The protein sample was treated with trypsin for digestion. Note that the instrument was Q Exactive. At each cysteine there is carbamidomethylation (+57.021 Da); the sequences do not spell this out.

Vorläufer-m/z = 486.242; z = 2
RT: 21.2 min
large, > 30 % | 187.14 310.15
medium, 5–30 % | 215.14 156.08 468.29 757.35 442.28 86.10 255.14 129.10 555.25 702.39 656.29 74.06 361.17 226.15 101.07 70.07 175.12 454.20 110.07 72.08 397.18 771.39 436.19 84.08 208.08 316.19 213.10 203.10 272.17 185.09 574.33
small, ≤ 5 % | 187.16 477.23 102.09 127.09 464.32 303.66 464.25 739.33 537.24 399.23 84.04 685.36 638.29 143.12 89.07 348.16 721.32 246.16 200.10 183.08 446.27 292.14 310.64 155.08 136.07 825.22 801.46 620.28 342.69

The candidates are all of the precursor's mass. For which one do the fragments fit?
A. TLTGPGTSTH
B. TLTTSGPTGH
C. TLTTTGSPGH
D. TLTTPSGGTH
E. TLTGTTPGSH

(C)
Tally of matched b and y ions: 5 for A, 7 for B, 10 for C, 6 for D and 6 for E.

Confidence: very strong, 99%
Explained peaks: 70.07 (immonium P), 74.06 (a1), 86.10 (immonium L/I), 110.07 (immonium H), 127.09 (int. PG-28), 155.08 (int. PG), 156.08 (y1), 185.09 (int. SP), 187.14 (a2), 203.10 (int. TT), 213.10 (y2), 215.14 (b2), 292.14 (y3-18), 310.15 (y3), 316.19 (b3), 361.17 (int. TTTG), 397.18 (y4), 399.23 (b4-18), 436.19 (y5-18), 454.20 (y5), 477.23 (precursor-18(2+)), 537.24 (y6-18), 555.25 (y6), 638.29 (y7-18), 656.29 (y7), 739.33 (y8-18), 757.35 (y8)